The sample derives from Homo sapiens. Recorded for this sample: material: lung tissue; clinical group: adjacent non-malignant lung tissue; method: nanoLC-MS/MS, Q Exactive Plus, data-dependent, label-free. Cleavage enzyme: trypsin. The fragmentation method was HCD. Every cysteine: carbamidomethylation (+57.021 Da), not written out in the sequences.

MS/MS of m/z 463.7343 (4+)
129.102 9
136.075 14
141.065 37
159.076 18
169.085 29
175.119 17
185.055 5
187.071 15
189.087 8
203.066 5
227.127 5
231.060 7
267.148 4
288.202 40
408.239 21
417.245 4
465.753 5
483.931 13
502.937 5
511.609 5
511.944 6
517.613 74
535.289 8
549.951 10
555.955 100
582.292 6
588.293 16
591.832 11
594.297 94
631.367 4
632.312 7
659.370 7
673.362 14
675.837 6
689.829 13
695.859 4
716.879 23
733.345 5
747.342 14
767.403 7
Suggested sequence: AN[Deamidated]DTSYIRDRIEEIR
Est. probability: 0.99
Close rivals: nothing close
PTMs: deamidation on N2
Monoisotopic mass: 1850.9123 Da
Mass error: -2.2 ppm
From protein: Mimecan (OGN, P20774)
Residues: 257-271
Taxon: Homo sapiens
Neutral mass: 1850.908 Da
Fragment ions:
136.075	imm(Y)
159.076	a2
175.119	y1
187.071	b2
189.087	int. TS
203.066	int. N[Deamidated]D-CO
231.060	int. N[Deamidated]D
288.202	y2
408.239	y6++
417.245	y3
465.753	y7++
483.931	y11+++
517.613	y12+++
535.289	y8-NH3++
555.955	y13+++
591.832	y9-NH3++
594.297	y14+++
659.370	y5
673.362	y10-NH3++
716.879	y11-NH3++
767.403	y12-NH3++